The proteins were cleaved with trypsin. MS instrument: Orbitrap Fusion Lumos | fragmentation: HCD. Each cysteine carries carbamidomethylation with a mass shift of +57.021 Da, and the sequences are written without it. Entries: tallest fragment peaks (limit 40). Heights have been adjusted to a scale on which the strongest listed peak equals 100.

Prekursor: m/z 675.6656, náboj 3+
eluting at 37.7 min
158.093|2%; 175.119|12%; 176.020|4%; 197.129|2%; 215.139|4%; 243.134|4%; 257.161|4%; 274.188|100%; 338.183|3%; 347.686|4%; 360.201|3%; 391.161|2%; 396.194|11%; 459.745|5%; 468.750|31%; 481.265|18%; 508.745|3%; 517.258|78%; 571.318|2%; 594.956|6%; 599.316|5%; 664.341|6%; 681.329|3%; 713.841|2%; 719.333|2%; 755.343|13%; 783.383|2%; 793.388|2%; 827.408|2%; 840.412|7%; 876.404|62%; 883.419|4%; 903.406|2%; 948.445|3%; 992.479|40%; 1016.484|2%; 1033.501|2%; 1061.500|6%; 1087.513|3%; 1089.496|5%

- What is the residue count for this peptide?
  17 residues long.

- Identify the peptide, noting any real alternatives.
  LEAREYRDAQEFGADVR [very high]

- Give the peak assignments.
  y1-NH3+ 158.093, y1+ 175.119, a2+ 215.139, b2+ 243.134, y2-NH3+ 257.161, y2+ 274.188, FGAD internal 391.161, b7++ 459.745, b8-NH3++ 508.745, b8++ 517.258, a5+ 571.318, y15+++ 594.956, b5+ 599.316, y6+ 664.341, b11++ 681.329, y12++ 713.841, y7+ 793.388, b15++ 876.404, y15-NH3++ 883.419, y9+ 992.479, b8-NH3+ 1016.484, b8+ 1033.501, b9-NH3+ 1087.513, y10-H2O+ 1089.496